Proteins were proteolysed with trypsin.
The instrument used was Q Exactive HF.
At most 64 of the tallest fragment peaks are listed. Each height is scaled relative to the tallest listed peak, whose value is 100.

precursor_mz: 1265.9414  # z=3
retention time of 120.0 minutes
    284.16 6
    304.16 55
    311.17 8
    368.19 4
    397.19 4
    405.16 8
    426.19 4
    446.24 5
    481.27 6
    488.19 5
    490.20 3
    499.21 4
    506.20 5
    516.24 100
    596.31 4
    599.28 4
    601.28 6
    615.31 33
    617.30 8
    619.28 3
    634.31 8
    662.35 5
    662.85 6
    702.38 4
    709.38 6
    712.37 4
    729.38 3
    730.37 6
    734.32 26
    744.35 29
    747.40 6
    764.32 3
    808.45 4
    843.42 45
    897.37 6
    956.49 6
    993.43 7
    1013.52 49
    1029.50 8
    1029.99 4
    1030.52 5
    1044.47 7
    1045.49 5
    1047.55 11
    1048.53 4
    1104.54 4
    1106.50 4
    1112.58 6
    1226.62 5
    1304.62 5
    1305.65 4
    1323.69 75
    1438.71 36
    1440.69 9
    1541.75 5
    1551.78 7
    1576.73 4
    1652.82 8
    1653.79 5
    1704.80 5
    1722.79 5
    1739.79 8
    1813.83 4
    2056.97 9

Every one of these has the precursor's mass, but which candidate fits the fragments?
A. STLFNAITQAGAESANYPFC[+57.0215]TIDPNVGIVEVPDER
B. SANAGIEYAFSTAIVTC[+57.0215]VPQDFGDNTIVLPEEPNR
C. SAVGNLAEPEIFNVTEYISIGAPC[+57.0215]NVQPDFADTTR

(A)
Matching b and y ions: 21 for A, 0 for B and 0 for C.

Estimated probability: 0.99
What each peak is: [(284.16, "b3-H2O"), (304.16, "y2"), (311.17, "internal PNV"), (368.19, "internal PNVG"), (405.16, "internal PFC[+57.0215]"), (426.19, "internal DPNV"), (446.24, "internal LFNA"), (481.27, "internal PNVGI"), (490.20, "internal C[+57.0215]TID"), (499.21, "y4-NH3"), (506.20, "internal PFC[+57.0215]T"), (516.24, "y4"), (615.31, "y5"), (617.30, "b6-NH3"), (619.28, "internal PFC[+57.0215]TI"), (634.31, "b6"), (662.35, "y12^2"), (662.85, "y12^2 M+1"), (729.38, "b7-H2O"), (730.37, "b7-NH3"), (734.32, "internal PFC[+57.0215]TID"), (744.35, "y6"), (747.40, "b7"), (843.42, "y7"), (956.49, "y8"), (1013.52, "y9"), (1030.52, "b10-NH3"), (1047.55, "b10"), (1112.58, "y10"), (1226.62, "y11"), (1304.62, "b13"), (1323.69, "y12"), (1438.71, "y13"), (1551.78, "y14"), (1576.73, "b16"), (1652.82, "y15"), (1722.79, "b17-NH3"), (1739.79, "b17"), (2056.97, "y18")]